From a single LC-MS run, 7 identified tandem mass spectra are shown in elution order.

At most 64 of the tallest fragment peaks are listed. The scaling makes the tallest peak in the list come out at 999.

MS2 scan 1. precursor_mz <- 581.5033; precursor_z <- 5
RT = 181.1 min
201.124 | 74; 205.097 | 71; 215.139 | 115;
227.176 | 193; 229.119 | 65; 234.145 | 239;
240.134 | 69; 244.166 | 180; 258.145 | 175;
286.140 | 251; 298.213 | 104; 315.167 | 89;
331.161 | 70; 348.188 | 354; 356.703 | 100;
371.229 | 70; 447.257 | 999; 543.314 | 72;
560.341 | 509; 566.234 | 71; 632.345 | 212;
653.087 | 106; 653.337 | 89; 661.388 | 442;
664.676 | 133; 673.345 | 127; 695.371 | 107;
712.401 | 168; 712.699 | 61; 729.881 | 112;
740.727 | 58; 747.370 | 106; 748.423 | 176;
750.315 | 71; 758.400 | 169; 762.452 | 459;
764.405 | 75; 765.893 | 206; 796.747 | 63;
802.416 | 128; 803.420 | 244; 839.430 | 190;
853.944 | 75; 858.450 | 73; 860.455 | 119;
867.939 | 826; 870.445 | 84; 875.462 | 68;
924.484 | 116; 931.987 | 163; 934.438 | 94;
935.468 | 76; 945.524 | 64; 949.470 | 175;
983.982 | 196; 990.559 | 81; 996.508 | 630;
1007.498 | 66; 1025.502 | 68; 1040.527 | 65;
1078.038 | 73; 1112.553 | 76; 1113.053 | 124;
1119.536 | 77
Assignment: SGLGFNALIHSHRPDLFEYSTIVNSK at M+1 [90%]
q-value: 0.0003; Source protein: Karst, isoform E (kst, A8JNJ6); Organism: Drosophila melanogaster
Peak annotations:
| m/z | ion |
|---|---|
| 447.257 | y4 |
| 996.508 | b18^2 |
| 560.341 | y5 |
| 661.388 | y6 |
| 348.188 | y3 |
| 234.145 | y2 |
| 227.176 | LI internal |
| 748.423 | y7 |
| 258.145 | b3 |
| 931.987 | b17^2 |
| 664.676 | b18^3 |
| 1113.053 | b20-17^2 |
| 215.139 | TI internal |
| 298.213 | ALI internal |
| 315.167 | b4 |
| 1112.553 | b20-18^2 |
| 201.124 | DL-28 internal |
| 858.450 | b16^2 |
| 1078.038 | b19^2 |
| 543.314 | y5-17 |
| 205.097 | GF internal |
| 331.161 | y3-17 |
| 240.134 | b3-18 |
| 229.119 | DL internal |
| 1040.527 | y9 |

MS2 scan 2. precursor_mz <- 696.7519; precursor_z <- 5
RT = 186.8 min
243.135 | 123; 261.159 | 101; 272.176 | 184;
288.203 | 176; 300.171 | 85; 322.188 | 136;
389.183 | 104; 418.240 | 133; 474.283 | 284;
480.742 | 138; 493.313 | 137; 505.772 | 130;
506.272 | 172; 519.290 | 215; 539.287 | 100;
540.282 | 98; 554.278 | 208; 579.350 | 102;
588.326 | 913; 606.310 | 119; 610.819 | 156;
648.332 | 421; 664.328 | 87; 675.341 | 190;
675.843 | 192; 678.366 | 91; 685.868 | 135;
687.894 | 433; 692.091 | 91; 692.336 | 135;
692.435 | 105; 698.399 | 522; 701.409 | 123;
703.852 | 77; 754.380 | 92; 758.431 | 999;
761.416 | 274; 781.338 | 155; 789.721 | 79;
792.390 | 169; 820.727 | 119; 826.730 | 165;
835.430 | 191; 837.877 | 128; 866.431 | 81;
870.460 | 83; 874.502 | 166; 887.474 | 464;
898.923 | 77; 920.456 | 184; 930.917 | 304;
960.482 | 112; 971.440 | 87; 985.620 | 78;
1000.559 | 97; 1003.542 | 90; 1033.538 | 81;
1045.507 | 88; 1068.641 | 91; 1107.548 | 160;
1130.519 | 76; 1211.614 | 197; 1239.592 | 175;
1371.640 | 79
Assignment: KKYEDQPAFLEGTGM[Oxidation]QLHPYQIEGINWLR at M+2 [95%]
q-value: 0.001
Peak annotations:
| m/z | ion |
|---|---|
| 758.431 | y6 |
| 588.326 | y4 |
| 887.474 | y7 |
| 474.283 | y3 |
| 554.278 | b9^2 |
| 675.843 | b11^2+i |
| 675.341 | b11^2 |
| 272.176 | WL-28 internal |
| 288.203 | y2 |
| 1239.592 | b21^2 |
| 792.390 | b6 |
| 826.730 | b21^3 |
| 1107.548 | b9 |
| 610.819 | b10^2 |
| 480.742 | b8^2 |
| 685.868 | y11-18^2 |
| 701.409 | y5 |
| 243.135 | LE internal |
| 960.482 | b8 |
| 389.183 | M[Oxidation]QL internal |
| 261.159 | FL internal |
| 1000.559 | y8 |
| 754.380 | b13^2 |
| 1045.507 | b18^2 |
| 664.328 | b5 |
| 300.171 | WL internal |
| 703.852 | b12^2 |

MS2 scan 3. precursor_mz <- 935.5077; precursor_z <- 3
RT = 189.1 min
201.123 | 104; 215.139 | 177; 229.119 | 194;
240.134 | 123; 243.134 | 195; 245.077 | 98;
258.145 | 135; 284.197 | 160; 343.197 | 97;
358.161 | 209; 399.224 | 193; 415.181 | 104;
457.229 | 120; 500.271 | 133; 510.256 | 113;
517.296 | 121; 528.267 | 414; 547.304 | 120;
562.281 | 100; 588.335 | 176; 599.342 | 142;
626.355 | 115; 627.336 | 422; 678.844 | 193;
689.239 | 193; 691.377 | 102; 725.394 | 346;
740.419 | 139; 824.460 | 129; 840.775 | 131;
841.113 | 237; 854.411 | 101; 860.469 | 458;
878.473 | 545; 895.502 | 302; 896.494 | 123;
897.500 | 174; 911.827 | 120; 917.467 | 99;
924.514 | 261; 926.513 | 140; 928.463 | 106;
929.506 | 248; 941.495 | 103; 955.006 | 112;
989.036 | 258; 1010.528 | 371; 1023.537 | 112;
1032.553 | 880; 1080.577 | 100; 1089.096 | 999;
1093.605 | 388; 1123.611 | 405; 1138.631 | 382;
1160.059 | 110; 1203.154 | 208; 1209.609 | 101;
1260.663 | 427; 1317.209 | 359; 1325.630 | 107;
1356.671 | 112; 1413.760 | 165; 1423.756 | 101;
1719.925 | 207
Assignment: AVLDEVLSEKPLEEKLDAVHAQLEK at M+1 [99%]
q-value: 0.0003; Source protein: DNA polymerase alpha catalytic subunit (PolA1, P26019); Organism: Drosophila melanogaster
Peak annotations:
| m/z | ion |
|---|---|
| 1089.096 | y19^2 |
| 1032.553 | y18^2 |
| 878.473 | y8-17 |
| 860.469 | y15^2 |
| 1260.663 | y22^2 |
| 627.336 | b6 |
| 528.267 | b5 |
| 1123.611 | y10 |
| 1138.631 | y20^2 |
| 1010.528 | y9 |
| 1317.209 | y23^2 |
| 725.394 | y6 |
| 895.502 | y8 |
| 924.514 | y16^2 |
| 989.036 | y17^2 |
| 929.506 | precursor-17^3 |
| 841.113 | y22^3+i |
| 358.161 | LDE internal |
| 1203.154 | y21^2 |
| 1719.925 | y15 |
| 243.134 | LE internal |
| 229.119 | LD internal |
| 399.224 | b4 |
| 215.139 | LE-28 internal |
| 588.335 | y5 |
| 897.500 | b16^2 |
| 284.197 | b3 |
| 599.342 | a6 |
| 740.419 | b7 |
| 258.145 | y2-18 |
| 500.271 | y4-17 |
| 840.775 | y22^3 |
| 824.460 | y7 |
| 517.296 | y4 |
| 457.229 | VLDE internal |
| 626.355 | y11^2 |
| 510.256 | b5-18 |
| 955.006 | b17^2 |
| 201.123 | LS internal |
| 1423.756 | b13 |
| 1080.577 | y19-17^2 |
| 245.077 | DE internal |

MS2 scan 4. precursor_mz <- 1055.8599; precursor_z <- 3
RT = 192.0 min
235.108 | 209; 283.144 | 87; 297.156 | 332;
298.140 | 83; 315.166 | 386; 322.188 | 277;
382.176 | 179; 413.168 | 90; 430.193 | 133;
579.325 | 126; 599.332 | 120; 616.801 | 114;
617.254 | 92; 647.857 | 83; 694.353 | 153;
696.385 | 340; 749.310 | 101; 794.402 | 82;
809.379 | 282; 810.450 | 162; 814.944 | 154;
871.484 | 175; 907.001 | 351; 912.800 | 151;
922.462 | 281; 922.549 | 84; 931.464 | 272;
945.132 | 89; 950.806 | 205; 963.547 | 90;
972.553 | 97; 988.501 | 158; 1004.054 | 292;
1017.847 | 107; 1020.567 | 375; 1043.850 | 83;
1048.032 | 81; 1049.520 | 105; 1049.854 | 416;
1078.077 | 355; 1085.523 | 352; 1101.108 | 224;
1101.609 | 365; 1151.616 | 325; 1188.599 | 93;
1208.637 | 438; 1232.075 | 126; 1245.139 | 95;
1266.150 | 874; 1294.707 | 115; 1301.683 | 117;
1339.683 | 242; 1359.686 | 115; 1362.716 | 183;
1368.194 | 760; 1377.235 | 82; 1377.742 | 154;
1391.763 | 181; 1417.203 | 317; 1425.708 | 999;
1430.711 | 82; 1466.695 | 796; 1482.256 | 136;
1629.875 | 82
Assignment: NSIDGFDNFDNIALAQKLEKHELTEFR at M+1 [99%]
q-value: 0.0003; Source protein: Clathrin heavy chain (Chc, P29742); Organism: Drosophila melanogaster
Peak annotations:
| m/z | ion |
|---|---|
| 1425.708 | y24^2 |
| 1266.150 | y21^2 |
| 1368.194 | y23^2 |
| 1208.637 | y20^2 |
| 1049.854 | precursor-17^3 |
| 315.166 | b3 |
| 1020.567 | y17^2 |
| 1078.077 | y18^2 |
| 907.001 | y15^2 |
| 297.156 | b3-18 |
| 1151.616 | y19^2 |
| 1417.203 | y24-17^2 |
| 322.188 | y2 |
| 931.464 | y7 |
| 1339.683 | y22^2 |
| 950.806 | y24^3 |
| 871.484 | y14^2 |
| 988.501 | y25^3 |
| 814.944 | y13^2 |
| 1482.256 | y25^2 |
| 430.193 | b4 |
| 1301.683 | y10 |
| 1359.686 | y23-17^2 |
| 1049.520 | precursor-18^3 |
| 749.310 | b7 |
| 1188.599 | y9 |
| 617.254 | b6-17 |
| 413.168 | b4-17 |
| 963.547 | y16^2 |
| 298.140 | b3-17 |
| 794.402 | y6 |

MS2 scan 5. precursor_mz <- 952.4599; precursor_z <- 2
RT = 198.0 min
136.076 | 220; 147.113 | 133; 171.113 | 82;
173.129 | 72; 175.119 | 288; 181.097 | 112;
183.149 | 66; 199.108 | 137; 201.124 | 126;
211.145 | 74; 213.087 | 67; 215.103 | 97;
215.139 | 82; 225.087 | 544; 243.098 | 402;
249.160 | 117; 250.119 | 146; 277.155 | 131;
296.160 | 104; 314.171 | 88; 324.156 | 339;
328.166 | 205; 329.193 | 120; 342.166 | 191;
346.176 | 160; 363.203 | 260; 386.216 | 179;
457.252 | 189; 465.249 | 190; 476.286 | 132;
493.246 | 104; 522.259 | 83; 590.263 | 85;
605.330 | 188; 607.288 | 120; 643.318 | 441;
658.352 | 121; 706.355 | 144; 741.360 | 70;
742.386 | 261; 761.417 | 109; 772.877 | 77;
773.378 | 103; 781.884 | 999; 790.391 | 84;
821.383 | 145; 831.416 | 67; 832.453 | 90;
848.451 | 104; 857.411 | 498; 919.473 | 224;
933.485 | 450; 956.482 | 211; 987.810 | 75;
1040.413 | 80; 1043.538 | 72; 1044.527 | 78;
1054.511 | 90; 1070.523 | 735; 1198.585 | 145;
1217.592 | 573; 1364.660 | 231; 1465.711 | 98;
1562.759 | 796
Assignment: [Delta:H(2)C(2)]-ESVPTFFNVDVGEAGPGR [85%] or something else [15%]
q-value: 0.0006; Source protein: Filamin-A (cher, Q9VEN1); Organism: Drosophila melanogaster
Peak annotations:
| m/z | ion |
|---|---|
| 781.884 | y15^2 |
| 1562.759 | y15 |
| 1070.523 | y11 |
| 1217.592 | y12 |
| 225.087 | b2-18 |
| 857.411 | y9 |
| 643.318 | y7 |
| 243.098 | b2 |
| 324.156 | b3-18 |
| 175.119 | y1 |
| 742.386 | y8 |
| 1364.660 | y13 |
| 956.482 | y10 |
| 328.166 | PTF-18 internal |
| 342.166 | b3 |
| 457.252 | y5 |
| 386.216 | y4 |
| 346.176 | PTF internal |
| 706.355 | PTFFNV internal |
| 199.108 | PT internal |
| 329.193 | y3 |
| 607.288 | PTFFN internal |
| 181.097 | PT-18 internal |
| 493.246 | PTFF internal |
| 773.378 | y15-17^2 |
| 1465.711 | y14 |
| 215.103 | a2 |
| 314.171 | a3 |
| 522.259 | b5-18 |
| 171.113 | PT-28 internal |
| 772.877 | y15-18^2 |
| 831.416 | y16^2 |

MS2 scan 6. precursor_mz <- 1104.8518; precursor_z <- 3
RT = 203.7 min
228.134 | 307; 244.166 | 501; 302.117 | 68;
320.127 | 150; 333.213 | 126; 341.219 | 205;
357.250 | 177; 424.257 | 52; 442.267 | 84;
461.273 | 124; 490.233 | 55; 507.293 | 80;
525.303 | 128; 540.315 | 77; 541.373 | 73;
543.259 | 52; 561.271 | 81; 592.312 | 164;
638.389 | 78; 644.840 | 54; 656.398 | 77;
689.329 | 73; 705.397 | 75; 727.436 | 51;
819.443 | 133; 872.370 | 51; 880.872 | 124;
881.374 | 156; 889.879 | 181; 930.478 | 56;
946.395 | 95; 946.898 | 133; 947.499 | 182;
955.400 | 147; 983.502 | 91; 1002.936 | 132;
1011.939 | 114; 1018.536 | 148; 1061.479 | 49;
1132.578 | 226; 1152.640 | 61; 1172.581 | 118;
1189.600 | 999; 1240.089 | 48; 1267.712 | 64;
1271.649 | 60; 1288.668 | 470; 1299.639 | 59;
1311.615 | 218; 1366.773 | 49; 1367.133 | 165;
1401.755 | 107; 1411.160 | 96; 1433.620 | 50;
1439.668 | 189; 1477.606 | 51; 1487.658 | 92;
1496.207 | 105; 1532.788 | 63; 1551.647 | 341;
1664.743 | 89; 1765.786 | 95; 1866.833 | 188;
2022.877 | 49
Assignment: ATM[Oxidation]LGAQGSDEDREATEMLVGNAQNLMQSVK at M+2 [99%]
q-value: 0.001; Source protein: Vinculin (Vinc, O46037); Organism: Drosophila melanogaster
Peak annotations:
| m/z | ion |
|---|---|
| 1189.600 | y11 |
| 1288.668 | y12 |
| 228.134 | NL internal |
| 1132.578 | y10 |
| 1311.615 | y24^2 |
| 1439.668 | y27^2 |
| 947.499 | y8 |
| 889.879 | b17^2 |
| 1367.133 | y25-17^2 |
| 592.312 | y5 |
| 881.374 | b17-17^2 |
| 320.127 | b3 |
| 1018.536 | y9 |
| 955.400 | b18^2 |
| 819.443 | y7 |
| 946.898 | b18-18^2+i |
| 1002.936 | b19-18^2 |
| 333.213 | y3 |
| 461.273 | y4 |
| 880.872 | b17-18^2 |
| 1172.581 | y11-17 |
| 1011.939 | b19^2 |
| 1401.755 | y13 |
| 1496.207 | y28^2 |
| 1411.160 | y26^2 |
| 946.395 | b18-18^2 |
| 561.271 | b6 |
| 705.397 | y6 |
| 689.329 | b7 |
| 302.117 | b3-18 |
| 1532.788 | y14 |
| 1271.649 | y12-17 |
| 930.478 | y8-17 |
| 490.233 | b5 |
| 644.840 | y12^2 |
| 543.259 | b6-18 |
| 2022.877 | b19 |
| 1061.479 | b20^2 |

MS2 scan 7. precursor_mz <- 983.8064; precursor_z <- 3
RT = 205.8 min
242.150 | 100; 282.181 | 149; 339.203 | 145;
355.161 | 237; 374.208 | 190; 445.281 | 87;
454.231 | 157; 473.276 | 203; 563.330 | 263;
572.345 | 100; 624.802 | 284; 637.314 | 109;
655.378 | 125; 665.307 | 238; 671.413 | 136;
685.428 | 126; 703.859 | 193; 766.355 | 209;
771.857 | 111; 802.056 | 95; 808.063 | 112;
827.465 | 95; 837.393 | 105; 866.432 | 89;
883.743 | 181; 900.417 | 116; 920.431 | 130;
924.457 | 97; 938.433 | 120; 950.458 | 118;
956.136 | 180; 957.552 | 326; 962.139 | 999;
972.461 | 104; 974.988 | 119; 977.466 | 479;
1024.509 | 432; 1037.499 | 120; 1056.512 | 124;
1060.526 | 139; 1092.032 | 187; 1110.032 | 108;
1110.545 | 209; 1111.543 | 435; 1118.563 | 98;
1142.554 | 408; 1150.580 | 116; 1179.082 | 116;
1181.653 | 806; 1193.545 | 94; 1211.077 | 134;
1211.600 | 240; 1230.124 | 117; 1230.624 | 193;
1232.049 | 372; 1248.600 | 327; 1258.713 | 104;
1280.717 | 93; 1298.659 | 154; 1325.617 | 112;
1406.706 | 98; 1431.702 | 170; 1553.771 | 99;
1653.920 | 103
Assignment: VSIC[Nethylmaleimide]HTATVIANAFM[Oxidation]HSGTTSDQFLR at M+1 [99%]
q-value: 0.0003; Source protein: 26S proteasome non-ATPase regulatory subunit 1 (Rpn2, Q9V3P6); Organism: Drosophila melanogaster
Peak annotations:
| m/z | ion |
|---|---|
| 962.139 | precursor-64^3 |
| 977.466 | precursor-18^3 |
| 1111.543 | y10 |
| 1024.509 | y9 |
| 1142.554 | y21^2 |
| 1248.600 | y11 |
| 624.802 | y11^2 |
| 563.330 | y4 |
| 665.307 | b5 |
| 766.355 | b6 |
| 703.859 | b13^2 |
| 1092.032 | y20^2 |
| 883.743 | y23^3 |
| 282.181 | b3-18 |
| 1211.077 | y22^2 |
| 920.431 | b8-18 |
| 1056.512 | y19^2 |
| 1037.499 | b9 |
| 938.433 | b8 |
| 950.458 | y8-17 |
| 1179.082 | y22-64^2 |
| 1150.580 | b10 |
| 771.857 | y13^2 |
| 637.314 | a5 |
| 837.393 | b7 |
| 1553.771 | b14 |
| 1406.706 | b13 |
| 1193.545 | b22^2 |
| 866.432 | y7 |

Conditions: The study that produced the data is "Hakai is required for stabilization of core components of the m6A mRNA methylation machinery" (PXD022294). Organism: Drosophila melanogaster. Conditions of this sample: strain: S2R+; material: cells; genotype: control knockdown (lacZ dsRNA). The digestion used trypsin. Run on Q Exactive Plus, fragmented with HCD.